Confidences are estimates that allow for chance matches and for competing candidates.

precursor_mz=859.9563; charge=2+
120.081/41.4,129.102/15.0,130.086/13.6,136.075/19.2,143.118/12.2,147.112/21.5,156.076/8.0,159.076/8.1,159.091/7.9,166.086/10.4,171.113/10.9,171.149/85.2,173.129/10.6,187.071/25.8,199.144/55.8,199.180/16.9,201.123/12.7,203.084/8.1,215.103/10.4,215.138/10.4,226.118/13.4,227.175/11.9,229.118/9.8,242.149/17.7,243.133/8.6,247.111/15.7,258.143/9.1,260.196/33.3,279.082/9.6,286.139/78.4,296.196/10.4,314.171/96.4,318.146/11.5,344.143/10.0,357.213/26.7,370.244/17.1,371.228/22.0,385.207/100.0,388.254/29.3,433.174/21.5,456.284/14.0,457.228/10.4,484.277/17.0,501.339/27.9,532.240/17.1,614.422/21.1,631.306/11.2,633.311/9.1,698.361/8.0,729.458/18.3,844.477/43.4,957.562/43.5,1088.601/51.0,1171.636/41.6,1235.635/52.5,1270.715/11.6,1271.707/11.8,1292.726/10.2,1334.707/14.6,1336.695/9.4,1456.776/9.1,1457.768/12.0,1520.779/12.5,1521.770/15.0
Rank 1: VVDAVM(ox)MLDDLLQLK (confidence 0.99)
Elemental formula: C75H131N17O24S2; Mass error: -0.8 ppm; Intensity explained: 83%; Observed mass: 1717.898 Da
Assigned peaks: 129.102 (y1-H2O), 130.086 (y1-NH3), 143.118 (internal-AV-CO), 147.112 (y1), 159.076 (internal-DA-CO), 171.113 (internal-AV), 171.149 (a2), 187.071 (internal-DA), 199.144 (b2), 199.180 (internal-LL-CO), 201.123 (internal-LD-CO), 215.103 (internal-VD), 227.175 (internal-LL), 229.118 (internal-LD), 242.149 (internal-LQ), 247.111 (internal-VM(ox)), 260.196 (y2), 279.082 (internal-M(ox)M), 286.139 (internal-VDA), 314.171 (b3), 318.146 (internal-AVM(ox)), 344.143 (internal-LDD), 357.213 (a4), 370.244 (y3-H2O), 371.228 (y3-NH3), 385.207 (b4), 388.254 (y3), 433.174 (internal-DAVM(ox)), 456.284 (a5), 457.228 (internal-LDDL), 484.277 (b5), 501.339 (y4), 614.422 (y5), 631.306 (b6), 844.477 (y7), 957.562 (y8), 1088.601 (y9), 1171.636 (y10-CH4SO), 1235.635 (y10), 1334.707 (y11), 1456.776 (y13-CH4SO), 1457.768 (y13-CH4SO isotope), 1520.779 (y13), 1521.770 (y13 isotope)

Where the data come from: The analysed material came from Homo sapiens. Fragmentation mode: HCD.